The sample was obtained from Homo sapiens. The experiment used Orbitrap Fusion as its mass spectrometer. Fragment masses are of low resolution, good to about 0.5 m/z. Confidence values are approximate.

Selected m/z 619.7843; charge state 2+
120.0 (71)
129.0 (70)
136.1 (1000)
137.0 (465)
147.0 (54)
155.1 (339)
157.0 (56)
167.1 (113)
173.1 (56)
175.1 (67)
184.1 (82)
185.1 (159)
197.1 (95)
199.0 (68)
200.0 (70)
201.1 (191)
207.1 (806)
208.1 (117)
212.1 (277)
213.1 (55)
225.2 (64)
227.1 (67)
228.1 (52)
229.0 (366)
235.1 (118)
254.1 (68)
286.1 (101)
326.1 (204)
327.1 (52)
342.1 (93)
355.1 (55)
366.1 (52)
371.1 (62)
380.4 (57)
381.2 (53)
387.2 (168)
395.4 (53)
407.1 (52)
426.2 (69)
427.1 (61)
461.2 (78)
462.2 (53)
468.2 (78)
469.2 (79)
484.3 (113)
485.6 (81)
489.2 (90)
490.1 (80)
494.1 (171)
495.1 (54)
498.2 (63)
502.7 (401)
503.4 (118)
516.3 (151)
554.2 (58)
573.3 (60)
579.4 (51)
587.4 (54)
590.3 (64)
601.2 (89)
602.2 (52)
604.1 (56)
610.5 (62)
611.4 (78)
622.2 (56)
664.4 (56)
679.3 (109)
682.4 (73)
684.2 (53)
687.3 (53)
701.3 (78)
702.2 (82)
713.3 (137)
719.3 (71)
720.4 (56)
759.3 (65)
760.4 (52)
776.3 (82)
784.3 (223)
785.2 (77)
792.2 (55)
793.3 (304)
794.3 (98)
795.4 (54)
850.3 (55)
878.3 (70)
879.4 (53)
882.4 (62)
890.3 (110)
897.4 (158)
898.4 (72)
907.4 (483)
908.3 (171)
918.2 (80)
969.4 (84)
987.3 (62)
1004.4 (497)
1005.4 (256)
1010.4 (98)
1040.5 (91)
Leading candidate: AYPNNYETMK[+8.0142]
Chance of being right: 0.99
Elemental formula: C48[13C]6H79N11[15N]2O18S
Calculated mass: 1237.5529 Da
Bond coverage: 8 of 9
Source protein: RNA polymerase-associated protein CTR9 homolog (CTR9, Q6PD62)
Residues: 370-379
Taxon: Homo sapiens
Order not shown by the fragments: A1-Y2
Peak annotations: 136.1 = Y immonium, 155.1 = y1, 207.1 = a2, 235.1 = b2, 286.1 = y2, 387.2 = y3, 498.2 = y4-H2O, 502.7 = y8 2+, 516.3 = y4, 679.3 = y5, 776.3 = y6-NH3, 793.3 = y6, 794.3 = y6 13C, 890.3 = y7-NH3, 907.4 = y7, 908.3 = y7 13C, 1004.4 = y8, 1005.4 = y8 13C